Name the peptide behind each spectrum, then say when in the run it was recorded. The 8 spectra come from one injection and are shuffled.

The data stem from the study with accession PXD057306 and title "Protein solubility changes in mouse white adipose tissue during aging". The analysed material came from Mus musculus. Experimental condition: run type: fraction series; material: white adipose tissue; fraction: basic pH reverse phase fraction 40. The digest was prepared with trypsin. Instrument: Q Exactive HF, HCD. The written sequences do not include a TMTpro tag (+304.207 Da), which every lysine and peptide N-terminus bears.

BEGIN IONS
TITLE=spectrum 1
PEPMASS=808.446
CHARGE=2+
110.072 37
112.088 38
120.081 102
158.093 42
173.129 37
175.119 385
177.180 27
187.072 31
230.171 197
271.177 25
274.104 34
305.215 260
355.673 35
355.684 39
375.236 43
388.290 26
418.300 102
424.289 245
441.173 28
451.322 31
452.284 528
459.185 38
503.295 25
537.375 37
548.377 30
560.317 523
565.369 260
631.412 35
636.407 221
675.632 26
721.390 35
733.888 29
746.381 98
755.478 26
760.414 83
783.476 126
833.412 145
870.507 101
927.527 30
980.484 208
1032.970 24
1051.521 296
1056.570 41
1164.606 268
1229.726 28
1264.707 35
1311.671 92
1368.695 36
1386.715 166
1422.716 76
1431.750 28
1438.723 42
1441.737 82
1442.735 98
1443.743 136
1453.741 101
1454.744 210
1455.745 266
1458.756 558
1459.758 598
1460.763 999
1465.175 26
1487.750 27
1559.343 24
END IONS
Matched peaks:
112.088 imm. R-NH3
120.081 imm. F
158.093 y1-NH3+
175.119 y1+
187.072 GE internal
271.177 y2-NH3+
274.104 SGE internal
305.215 tag ion
375.236 y3+
424.289 a1+
452.284 b1+
503.295 y4+
537.375 a2+
560.317 y5+
565.369 b2+
636.407 b3+
746.381 y7+
755.478 a4+
783.476 b4+
833.412 y8+
870.507 b5+
927.527 b6+
980.484 y9+
1051.521 y10+
1056.570 b7+
1164.606 y11+
ID: FIAFSGEGQSLR
Match probability: 99%
RT (min): 52.2

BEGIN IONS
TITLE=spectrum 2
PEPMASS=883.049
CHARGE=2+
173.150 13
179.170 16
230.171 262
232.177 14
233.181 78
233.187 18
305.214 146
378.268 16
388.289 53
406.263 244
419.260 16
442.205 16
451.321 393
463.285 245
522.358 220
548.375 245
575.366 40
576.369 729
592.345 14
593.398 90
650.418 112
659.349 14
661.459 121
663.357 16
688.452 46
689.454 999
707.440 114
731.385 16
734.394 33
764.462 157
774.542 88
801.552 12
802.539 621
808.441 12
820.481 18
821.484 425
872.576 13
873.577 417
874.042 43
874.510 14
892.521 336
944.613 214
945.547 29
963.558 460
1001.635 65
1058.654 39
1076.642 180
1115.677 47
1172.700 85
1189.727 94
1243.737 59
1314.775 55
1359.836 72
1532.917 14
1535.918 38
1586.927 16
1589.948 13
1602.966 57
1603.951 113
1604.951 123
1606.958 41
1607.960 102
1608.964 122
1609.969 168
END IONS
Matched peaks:
305.214 tag ion
378.268 a1+
406.263 b1+
451.321 y1+
463.285 b2+
522.358 y2+
548.375 a3+
576.369 b3+
593.398 y3+
650.418 y4+
661.459 a4+
689.454 b4+
707.440 y5+
764.462 y6+
774.542 a5+
802.539 b5+
821.484 y7+
873.577 b6+
874.042 p-H2O++
892.521 y8+
944.613 b7+
963.558 y9+
1001.635 b8+
1058.654 b9+
1076.642 y10+
1115.677 b10+
1172.700 b11+
1189.727 y11+
1243.737 b12+
1314.775 b13+
1359.836 y13+
ID: TGLLIAAGGGGAAK
Match probability: 99%
RT (min): 47.0

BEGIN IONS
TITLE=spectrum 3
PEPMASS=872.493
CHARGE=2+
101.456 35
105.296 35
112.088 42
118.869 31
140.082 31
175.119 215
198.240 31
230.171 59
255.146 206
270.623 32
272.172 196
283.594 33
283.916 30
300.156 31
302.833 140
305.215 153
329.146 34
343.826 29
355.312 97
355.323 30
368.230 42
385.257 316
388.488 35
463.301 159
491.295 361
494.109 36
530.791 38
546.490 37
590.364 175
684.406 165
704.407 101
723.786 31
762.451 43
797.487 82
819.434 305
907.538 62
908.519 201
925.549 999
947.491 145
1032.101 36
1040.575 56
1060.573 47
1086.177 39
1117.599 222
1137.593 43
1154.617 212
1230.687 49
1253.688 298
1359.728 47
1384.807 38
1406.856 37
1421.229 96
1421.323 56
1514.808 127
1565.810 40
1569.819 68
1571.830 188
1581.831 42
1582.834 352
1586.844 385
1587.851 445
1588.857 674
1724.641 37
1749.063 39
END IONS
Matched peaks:
112.088 imm. R-NH3
175.119 y1+
255.146 y2-NH3+
272.172 y2+
300.156 GIE internal
305.215 tag ion
329.146 VND internal
368.230 y3-NH3+
385.257 y3+
463.301 a1+
491.295 b1+
590.364 b2+
684.406 y6+
704.407 b3+
797.487 y7+
819.434 b4+
907.538 y8-H2O+
908.519 y8-NH3+
925.549 y8+
947.491 b5+
1040.575 y9+
1060.573 b6+
1117.599 b7+
1137.593 y10-NH3+
1154.617 y10+
1230.687 b8+
1253.688 y11+
1359.728 b9+
ID: WVNDQLGIELPR
Match probability: 99%
RT (min): 67.1

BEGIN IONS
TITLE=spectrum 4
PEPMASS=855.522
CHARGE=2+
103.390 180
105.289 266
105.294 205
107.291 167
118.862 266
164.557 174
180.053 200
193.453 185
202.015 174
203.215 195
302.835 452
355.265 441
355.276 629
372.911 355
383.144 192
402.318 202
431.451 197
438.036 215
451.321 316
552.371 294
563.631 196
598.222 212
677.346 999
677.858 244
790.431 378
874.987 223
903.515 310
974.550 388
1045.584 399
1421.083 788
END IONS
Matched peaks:
451.321 y1+
552.371 y2+
677.346 b4+
790.431 b5+
903.515 b6+
974.550 b7+
1045.584 b8+
ID: GEADILAALTK
Match probability: 99%
RT (min): 71.0

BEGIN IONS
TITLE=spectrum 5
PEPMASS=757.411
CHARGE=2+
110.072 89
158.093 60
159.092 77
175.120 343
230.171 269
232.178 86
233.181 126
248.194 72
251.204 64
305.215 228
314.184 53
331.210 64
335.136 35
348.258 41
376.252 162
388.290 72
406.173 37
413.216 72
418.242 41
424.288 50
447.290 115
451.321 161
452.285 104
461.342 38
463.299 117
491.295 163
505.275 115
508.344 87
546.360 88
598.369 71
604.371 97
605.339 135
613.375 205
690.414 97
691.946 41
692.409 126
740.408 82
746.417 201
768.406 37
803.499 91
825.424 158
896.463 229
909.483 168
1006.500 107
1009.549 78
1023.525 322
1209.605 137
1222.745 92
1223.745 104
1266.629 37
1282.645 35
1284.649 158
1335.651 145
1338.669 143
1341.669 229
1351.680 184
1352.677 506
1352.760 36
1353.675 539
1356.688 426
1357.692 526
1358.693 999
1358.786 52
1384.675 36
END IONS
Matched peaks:
158.093 y1-NH3+
159.092 imm. W
175.120 y1+
305.215 tag ion
314.184 y3-NH3+
331.210 y3+
335.136 NYG internal
406.173 NYGA internal
418.242 y4+
463.299 a1+
491.295 b1+
505.275 y5+
605.339 b2+
740.408 a3+
746.417 y8+
768.406 b3+
825.424 b4+
896.463 b5+
909.483 y9+
1006.500 y10-NH3+
1009.549 b6+
1023.525 y10+
ID: WNYGALSSGVR
Match probability: 99%
RT (min): 42.1

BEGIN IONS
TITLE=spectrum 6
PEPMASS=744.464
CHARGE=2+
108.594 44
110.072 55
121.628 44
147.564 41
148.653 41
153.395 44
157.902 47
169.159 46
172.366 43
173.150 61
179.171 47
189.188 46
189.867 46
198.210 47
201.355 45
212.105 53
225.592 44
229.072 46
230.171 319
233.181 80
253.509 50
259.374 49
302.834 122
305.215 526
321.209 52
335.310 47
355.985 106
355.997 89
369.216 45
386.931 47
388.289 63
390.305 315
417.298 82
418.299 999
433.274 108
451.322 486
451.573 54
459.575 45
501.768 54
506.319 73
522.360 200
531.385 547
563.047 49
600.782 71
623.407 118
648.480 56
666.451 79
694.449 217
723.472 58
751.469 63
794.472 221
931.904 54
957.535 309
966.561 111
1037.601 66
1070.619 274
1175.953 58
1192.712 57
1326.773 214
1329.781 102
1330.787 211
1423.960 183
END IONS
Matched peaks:
305.215 tag ion
390.305 a1+
418.299 b1+
451.322 y1+
522.360 y2+
531.385 b2+
623.407 y3+
666.451 a3+
694.449 b3+
723.472 a4+
751.469 b4+
794.472 y5+
957.535 y6+
966.561 b6+
1037.601 b7+
1070.619 y7+
ID: LLYGNTAK
Match probability: 99%
RT (min): 36.8

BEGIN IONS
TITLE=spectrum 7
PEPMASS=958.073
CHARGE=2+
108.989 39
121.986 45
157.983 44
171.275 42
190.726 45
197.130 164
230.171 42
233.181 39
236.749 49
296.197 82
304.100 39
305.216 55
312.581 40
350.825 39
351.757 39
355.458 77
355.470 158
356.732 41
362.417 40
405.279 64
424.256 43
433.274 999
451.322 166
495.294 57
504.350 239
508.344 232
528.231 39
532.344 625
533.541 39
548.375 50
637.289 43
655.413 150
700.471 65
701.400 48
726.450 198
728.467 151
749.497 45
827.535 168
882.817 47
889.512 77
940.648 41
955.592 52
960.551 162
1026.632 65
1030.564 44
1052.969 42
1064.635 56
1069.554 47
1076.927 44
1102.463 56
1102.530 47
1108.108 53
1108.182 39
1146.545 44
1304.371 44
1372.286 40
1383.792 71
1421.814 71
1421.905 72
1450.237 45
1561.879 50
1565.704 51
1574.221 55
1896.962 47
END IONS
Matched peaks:
197.130 VP internal
296.197 VPV internal
305.216 tag ion
405.279 a1+
424.256 PVVQ internal
433.274 b1+
451.322 y1+
495.294 PVVQA internal
504.350 a2+
508.344 y2+
532.344 b2+
655.413 y3+
700.471 a4+
726.450 y4+
728.467 b4+
827.535 b5+
889.512 y5+
955.592 b6+
960.551 y6+
1026.632 b7+
1383.792 y10+
ID: QVPVVQAYAFGK
Match probability: 99%
RT (min): 57.3

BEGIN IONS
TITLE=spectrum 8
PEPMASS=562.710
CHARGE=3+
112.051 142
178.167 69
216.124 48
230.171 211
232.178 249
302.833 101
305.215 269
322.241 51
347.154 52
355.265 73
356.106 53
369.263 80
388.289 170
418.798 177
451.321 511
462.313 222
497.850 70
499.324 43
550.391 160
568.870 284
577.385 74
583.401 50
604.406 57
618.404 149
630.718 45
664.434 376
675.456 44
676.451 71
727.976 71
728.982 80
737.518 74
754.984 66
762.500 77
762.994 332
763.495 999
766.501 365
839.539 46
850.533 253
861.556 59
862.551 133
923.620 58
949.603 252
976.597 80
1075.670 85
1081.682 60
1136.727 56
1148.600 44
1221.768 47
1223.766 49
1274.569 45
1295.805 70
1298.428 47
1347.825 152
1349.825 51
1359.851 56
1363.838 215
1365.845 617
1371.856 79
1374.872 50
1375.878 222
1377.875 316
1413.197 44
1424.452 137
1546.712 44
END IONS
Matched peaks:
305.215 tag ion
369.263 b1++
418.798 b2++
451.321 y1+
462.313 b3++
550.391 y2+
568.870 b5++
618.404 b6++
664.434 y3+
737.518 b1+
763.495 y4+
850.533 y5+
923.620 b3+
949.603 y6+
1136.727 b5+
ID: KVSVNVK
Match probability: 99%
RT (min): 27.9